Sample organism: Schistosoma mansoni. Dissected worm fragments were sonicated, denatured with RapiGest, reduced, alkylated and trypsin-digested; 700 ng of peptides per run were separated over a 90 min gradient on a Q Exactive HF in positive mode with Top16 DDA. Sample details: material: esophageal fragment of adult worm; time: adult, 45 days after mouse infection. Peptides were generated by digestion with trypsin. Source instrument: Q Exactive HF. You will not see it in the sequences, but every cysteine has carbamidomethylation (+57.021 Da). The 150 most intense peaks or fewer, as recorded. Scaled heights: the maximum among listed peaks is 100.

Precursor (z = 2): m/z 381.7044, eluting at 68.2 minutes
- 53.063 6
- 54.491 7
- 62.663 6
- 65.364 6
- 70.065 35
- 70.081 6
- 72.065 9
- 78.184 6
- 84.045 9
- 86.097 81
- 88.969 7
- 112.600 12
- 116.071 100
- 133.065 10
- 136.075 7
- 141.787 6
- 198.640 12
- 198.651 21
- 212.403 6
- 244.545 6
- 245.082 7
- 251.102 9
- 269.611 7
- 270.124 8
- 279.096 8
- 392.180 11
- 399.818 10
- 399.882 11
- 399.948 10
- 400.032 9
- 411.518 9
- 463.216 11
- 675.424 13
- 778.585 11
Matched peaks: y1 116.071; b2 279.096; b3 392.180; b4 463.216; a2 251.102; imm(P) 70.065; imm(L/I) 86.097; imm(Y) 136.075
Ranked matches:
#1 DYLAAIP - good
Modifications: none; Error: -2.2 ppm; Share of listed intensity explained: 53%; Backbone bonds with an ion: 4 of 6; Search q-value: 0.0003; Protein match: Proteasome subunit alpha type (A0A3Q0KH81); Protein positions: 229-235; Precursor neutral mass: 761.394 Da; Order not fixed by the main ion series: D1-Y2, A5-I6